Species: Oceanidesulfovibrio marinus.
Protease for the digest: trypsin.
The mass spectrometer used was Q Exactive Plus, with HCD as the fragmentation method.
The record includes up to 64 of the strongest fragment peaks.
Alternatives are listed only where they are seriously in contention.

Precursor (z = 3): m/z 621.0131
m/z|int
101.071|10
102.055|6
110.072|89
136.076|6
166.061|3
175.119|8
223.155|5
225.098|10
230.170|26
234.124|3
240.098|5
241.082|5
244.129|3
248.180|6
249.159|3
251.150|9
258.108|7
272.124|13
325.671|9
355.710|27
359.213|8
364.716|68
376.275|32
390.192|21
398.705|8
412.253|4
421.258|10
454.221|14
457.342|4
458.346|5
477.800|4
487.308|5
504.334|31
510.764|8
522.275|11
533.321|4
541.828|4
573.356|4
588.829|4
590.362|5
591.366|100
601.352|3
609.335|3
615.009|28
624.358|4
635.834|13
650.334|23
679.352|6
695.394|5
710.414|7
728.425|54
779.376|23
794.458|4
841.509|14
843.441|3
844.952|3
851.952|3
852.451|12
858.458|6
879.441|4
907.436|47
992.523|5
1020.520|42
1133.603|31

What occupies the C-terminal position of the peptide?
It is lysine (K).

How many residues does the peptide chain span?
Residue count: 11.

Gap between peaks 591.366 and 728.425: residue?
Difference 137.059, in line with histidine (H) (residue mass 137.059).

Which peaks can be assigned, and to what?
{"y1": 376.275, "y2": 504.334, "y3": 591.366, "y4": 728.425, "y4^2": 364.716, "y5": 841.509, "y5^2": 421.258, "y6^2": 477.800, "y7^2": 541.828, "b1": 359.213, "b2": 522.275, "b3": 650.334, "b4": 779.376, "b5": 907.436, "b6": 1020.520, "b7": 1133.603, "b8^2": 635.834, "b9^2": 679.352, "y2-NH3": 487.308, "y3-H2O": 573.356, "y4-H2O": 710.414, "y4-H2O^2": 355.710, "y5-H2O^2": 412.253, "y7-NH3^2": 533.321, "a5": 879.441, "a6": 992.523, "prec-H2O^3": 615.009, "int(LH-CO)": 223.155, "int(HS)": 225.098, "int(QE-H2O)": 240.098, "int(LH)": 251.150, "int(QE)": 258.108, "imm Q": 101.071, "imm E": 102.055, "imm H": 110.072, "imm Y": 136.076, "tag ion": 230.170}

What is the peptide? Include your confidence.
(+229.16)-EYQEQLLHSQK(+229.16)
Probability: 99%

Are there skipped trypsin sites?
None were missed.

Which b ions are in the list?
b1, b2, b3, b4, b5, b6, b7, b8 and b9.

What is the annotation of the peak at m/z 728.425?
m/z 728.425: y4, the last 4 residues (HSQK), charge 1+.